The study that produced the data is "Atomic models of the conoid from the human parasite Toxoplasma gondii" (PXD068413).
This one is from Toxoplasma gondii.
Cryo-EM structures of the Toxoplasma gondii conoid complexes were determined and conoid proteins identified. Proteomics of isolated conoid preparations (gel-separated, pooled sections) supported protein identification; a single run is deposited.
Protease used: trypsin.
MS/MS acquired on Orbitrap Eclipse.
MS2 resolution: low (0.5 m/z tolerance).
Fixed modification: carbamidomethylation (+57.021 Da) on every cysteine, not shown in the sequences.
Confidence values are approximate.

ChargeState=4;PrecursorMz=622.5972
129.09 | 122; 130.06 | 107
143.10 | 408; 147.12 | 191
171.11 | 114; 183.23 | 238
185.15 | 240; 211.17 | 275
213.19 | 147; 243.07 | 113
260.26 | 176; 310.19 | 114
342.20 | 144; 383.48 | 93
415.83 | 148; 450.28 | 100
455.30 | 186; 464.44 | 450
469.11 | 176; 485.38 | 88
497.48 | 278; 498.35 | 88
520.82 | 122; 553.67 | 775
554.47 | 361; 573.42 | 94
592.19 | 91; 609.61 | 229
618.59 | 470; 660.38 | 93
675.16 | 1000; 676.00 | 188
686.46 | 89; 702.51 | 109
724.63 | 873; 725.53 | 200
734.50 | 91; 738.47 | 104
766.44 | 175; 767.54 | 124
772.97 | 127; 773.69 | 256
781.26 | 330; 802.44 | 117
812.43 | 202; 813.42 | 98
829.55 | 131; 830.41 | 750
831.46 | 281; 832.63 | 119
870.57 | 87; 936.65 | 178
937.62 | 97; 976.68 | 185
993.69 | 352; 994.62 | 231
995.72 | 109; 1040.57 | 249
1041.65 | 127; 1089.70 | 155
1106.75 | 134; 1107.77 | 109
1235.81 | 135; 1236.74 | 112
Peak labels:
- y1-H2O, 129.09
- a2, 143.10
- y1, 147.12
- b2, 171.11
- y2, 260.26
- b8(2+), 415.83
- b9(2+), 464.44
- y8(2+), 469.11
- y9(2+), 497.48
- b10(2+), 520.82
- y15(3+), 553.67
- y5, 573.42
- y12(2+), 675.16
- b6, 686.46
- y6, 702.51
- y13(2+), 724.63
- y14(2+), 781.26
- a8, 802.44
- b8-H2O, 812.43
- y15(2+), 829.55
- b8, 830.41
- b8 iso1, 831.46
- y8, 936.65
- y8 iso1, 937.62
- y9, 993.69
- y9 iso1, 994.62
- b10, 1040.57
- b10 iso1, 1041.65
- y10-NH3, 1089.70
- y10, 1106.75
- y10 iso1, 1107.77
- y11, 1235.81
- y11 iso1, 1236.74
Sequence: GIM[Oxidation]RPDGSPLVIELGPHETVLLK (confidence 0.99)
Modified residues: oxidation on M3 | Calculated mass: 2486.3567 Da | Error: +1.2 ppm | Matched intensity: 64% | Cleavages seen: 14 of 22 | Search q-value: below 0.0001 | Protein match: Alpha-galactosidase (TGME49_254880, S8FD94) | Position in protein: 464-486 | Taxon: Toxoplasma gondii | Stretches of unproven order: G1-I2, M3-D6, G7-S8, P16-H17, T19-L21